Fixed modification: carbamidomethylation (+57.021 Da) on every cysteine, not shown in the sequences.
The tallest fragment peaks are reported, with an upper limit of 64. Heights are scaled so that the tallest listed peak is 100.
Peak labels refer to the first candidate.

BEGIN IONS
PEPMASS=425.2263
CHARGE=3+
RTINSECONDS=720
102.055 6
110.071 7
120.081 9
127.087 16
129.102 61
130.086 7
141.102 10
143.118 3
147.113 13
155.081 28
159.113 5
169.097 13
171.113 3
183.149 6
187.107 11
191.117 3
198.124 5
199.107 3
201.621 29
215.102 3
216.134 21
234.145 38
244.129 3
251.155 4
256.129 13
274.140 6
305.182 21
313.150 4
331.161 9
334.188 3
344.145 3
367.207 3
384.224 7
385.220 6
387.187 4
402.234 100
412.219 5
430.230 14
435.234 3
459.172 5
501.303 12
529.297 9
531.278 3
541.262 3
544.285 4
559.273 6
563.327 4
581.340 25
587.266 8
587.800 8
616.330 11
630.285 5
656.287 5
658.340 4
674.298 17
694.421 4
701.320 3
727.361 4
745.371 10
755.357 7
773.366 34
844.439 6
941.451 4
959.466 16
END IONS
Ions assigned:
* 147.11 = y1
* 234.15 = y2
* 305.18 = y3
* 402.23 = y4
* 201.62 = y4++
* 501.30 = y5
* 251.16 = y5++
* 616.33 = y6
* 745.37 = y7
* 844.44 = y8
* 959.47 = y9
* 544.29 = y10++
* 587.80 = y11++
* 187.11 = b2
* 430.23 = b4
* 529.30 = b5
* 658.34 = b6
* 773.37 = b7
* 387.19 = b7++
* 129.10 = y1-H2O
* 130.09 = y1-NH3
* 216.13 = y2-H2O
* 384.22 = y4-H2O
* 727.36 = y7-H2O
* 941.45 = y9-H2O
* 169.10 = b2-H2O
* 412.22 = b4-H2O
* 755.36 = b7-H2O
* 159.11 = a2
* 215.10 = internal DV
* 244.13 = internal KD
* 256.13 = internal PAS
* 313.15 = internal SKD-H2O
* 331.16 = internal SKD
* 344.15 = internal DVE
* 459.17 = internal DVED
* 102.06 = immonium E
Matches:
1) VSKDVEDVPASK [0.99]
PTMs: none
Chemical formula: C54H92N14O21
Monoisotopic mass: 1272.6561 Da
Share of listed intensity explained: 73%
Backbone bonds with an ion: 11 of 11
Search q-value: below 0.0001
Protein match: Triadin (TRDN, Q13061)
Position in protein: 657-668
Organism: Homo sapiens

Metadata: The sample under study is from Homo sapiens. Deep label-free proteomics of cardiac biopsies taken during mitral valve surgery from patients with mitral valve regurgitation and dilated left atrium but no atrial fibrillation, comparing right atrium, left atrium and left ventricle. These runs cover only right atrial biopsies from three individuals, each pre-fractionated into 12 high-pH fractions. The sample: material: right atrium biopsy; clinical group: mitral valve regurgitation; fraction: 6. Proteolytic enzyme: trypsin. Instrument used: Q Exactive. Fragmentation used: HCD.